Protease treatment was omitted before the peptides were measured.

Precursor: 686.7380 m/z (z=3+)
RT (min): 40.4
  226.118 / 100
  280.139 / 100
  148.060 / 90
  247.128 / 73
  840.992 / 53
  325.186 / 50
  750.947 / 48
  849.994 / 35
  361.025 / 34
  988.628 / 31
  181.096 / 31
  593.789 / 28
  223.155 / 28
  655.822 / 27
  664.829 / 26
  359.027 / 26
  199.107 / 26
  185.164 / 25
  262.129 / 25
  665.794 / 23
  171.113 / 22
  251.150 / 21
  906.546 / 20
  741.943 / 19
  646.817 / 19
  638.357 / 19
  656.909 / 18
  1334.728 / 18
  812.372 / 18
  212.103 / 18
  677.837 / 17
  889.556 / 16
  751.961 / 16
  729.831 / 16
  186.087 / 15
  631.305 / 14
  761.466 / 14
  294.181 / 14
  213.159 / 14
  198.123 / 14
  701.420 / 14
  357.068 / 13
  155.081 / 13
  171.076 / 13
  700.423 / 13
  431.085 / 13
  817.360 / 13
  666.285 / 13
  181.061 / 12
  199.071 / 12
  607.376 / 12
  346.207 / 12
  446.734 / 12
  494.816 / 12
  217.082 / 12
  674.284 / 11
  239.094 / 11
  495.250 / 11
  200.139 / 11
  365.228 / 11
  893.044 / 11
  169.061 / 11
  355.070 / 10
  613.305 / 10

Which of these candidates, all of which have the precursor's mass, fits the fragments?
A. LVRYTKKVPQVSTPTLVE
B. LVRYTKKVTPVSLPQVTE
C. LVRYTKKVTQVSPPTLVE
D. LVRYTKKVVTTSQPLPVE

A, i.e. LVRYTKKVPQVSTPTLVE.

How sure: 0.99
What each peak is:
mz,ion
148.060,y1
185.164,a2
213.159,b2
247.128,y2
325.186,internal VPQ
494.816,b8++
607.376,b10++
656.909,b11++
700.423,b12++
741.943,b13-H2O++
750.947,b13++
761.466,b6
840.992,b15-H2O++
849.994,b15++
889.556,b7
906.546,b16++
988.628,b8